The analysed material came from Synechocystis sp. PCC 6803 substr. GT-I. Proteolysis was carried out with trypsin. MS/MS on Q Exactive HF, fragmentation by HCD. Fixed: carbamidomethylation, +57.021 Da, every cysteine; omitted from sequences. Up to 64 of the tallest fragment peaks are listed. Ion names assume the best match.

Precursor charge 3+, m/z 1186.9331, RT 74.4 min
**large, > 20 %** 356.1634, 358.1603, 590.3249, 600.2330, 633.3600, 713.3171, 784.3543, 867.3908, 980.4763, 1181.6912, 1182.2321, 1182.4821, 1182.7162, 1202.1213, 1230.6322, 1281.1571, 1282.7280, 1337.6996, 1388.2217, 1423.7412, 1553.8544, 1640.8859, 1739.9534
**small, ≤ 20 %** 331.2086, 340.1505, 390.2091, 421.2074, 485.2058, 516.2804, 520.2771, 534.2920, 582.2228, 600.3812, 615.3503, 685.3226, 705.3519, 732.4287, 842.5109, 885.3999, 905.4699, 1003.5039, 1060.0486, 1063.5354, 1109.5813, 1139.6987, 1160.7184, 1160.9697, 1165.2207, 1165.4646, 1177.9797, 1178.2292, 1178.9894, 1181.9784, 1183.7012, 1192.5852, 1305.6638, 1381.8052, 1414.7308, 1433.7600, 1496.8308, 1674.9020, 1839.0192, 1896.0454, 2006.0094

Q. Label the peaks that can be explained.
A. 340.1505 (internal LED-H2O), 356.1634 (b3), 358.1603 (internal LED), 390.2091 (y4), 485.2058 (b4), 582.2228 (b5-H2O), 590.3249 (y6), 600.2330 (b5), 685.3226 (a6), 705.3519 (y7), 713.3171 (b6), 784.3543 (b7), 867.3908 (b8-H2O), 885.3999 (b8), 905.4699 (y9), 980.4763 (b9-H2O), 1003.5039 (y20^2+), 1060.0486 (y21^2+), 1063.5354 (y11), 1109.5813 (y22^2+), 1192.5852 (y12), 1202.1213 (y24^2+), 1230.6322 (y25^2+), 1281.1571 (y26^2+), 1305.6638 (y13), 1337.6996 (y27^2+), 1388.2217 (y28^2+), 1414.7308 (y29-H2O^2+), 1423.7412 (y29^2+), 1433.7600 (y14), 1674.9020 (y17), 2006.0094 (y20)

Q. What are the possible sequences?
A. [-17.0265]-QMLEDIATLTGGQVISEDAGLKLESATVDSLGSAR
Posterior probability: 0.99

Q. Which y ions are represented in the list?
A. y4, y6, y7, y9, y11, y12, y13, y14, y17, y20, y21, y22, y24, y25, y26, y27, y28 and y29.

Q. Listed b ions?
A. b3, b4, b5, b6, b7 and b8.